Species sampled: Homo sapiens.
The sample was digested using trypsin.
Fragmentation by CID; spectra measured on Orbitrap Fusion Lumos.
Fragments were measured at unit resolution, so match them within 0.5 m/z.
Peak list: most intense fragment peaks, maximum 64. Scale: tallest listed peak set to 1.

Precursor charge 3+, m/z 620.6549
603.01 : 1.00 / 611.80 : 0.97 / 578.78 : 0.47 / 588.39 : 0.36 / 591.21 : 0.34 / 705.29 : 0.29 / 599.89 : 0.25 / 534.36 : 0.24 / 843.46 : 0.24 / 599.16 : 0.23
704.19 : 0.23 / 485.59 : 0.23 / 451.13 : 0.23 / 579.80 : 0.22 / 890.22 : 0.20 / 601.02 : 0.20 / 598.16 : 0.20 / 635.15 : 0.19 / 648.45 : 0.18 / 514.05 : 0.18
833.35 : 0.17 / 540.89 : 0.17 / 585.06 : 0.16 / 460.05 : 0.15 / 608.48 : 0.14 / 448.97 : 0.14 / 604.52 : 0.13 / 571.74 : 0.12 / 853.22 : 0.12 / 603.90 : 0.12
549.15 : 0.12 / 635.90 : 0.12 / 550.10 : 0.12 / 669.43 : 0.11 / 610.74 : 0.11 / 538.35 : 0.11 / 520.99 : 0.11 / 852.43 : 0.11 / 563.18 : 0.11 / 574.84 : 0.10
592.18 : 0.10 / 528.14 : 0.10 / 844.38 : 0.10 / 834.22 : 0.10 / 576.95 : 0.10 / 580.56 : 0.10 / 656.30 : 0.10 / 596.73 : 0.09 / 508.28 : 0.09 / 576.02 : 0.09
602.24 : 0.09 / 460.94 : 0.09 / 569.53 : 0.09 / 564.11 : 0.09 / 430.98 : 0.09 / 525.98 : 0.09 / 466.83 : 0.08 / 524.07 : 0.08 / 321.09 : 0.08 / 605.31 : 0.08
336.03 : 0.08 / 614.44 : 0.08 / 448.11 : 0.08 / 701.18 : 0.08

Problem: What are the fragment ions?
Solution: y4 (460.05); y5 +M (591.21); y6 +L (704.19); y7 +E (833.35); y8(2+) +H (485.59); y11(2+) +VLE (656.30); b2 +[TMTpro]-DE (549.15); b5 +VLE (890.22); b7(2+) +HE (578.78); b12(2+) (843.46); y5+i (592.18); y7+i (834.22)

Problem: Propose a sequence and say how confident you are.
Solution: [TMTpro]-DEVLEHELMVADR
Assignment confidence: 0.99

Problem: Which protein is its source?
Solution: Microspherule protein 1 (MCRS1, Q96EZ8), residues 298 to 310.

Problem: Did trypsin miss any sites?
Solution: None.

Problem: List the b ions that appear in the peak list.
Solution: b2, b5, b7 and b12.

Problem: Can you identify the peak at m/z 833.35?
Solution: The signal at m/z 833.35 is annotated y7: the last 7 residues (ELMVADR), charge 1+.